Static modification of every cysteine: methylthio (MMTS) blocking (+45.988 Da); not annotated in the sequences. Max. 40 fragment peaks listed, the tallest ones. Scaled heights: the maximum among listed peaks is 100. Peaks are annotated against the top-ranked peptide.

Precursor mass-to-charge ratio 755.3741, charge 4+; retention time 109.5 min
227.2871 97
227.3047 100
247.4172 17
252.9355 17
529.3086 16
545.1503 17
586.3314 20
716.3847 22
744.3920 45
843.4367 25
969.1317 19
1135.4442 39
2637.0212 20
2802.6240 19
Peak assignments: y5+ (529.3086); y6+ +G (586.3314); y8+ +QE (843.4367); y14++ (744.3920); y27+++ (969.1317); b10+ (1135.4442)
Candidate sequences: {"IDMGCHIDGFIALVGHTHVLQEGPLSGR": 0.60}
Observed mass: 3017.467 Da

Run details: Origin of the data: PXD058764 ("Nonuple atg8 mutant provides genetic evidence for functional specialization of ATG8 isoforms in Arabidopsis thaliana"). Organism of origin: Arabidopsis thaliana. Experimental condition: strain: Col-0; material: seedlings, 7-day-old; extract: streptavidin pull-down of biotinylated proteins, on-bead trypsin digest. Proteins were subjected to digestion with trypsin. Spectra were recorded on Orbitrap Exploris 480 using HCD fragmentation.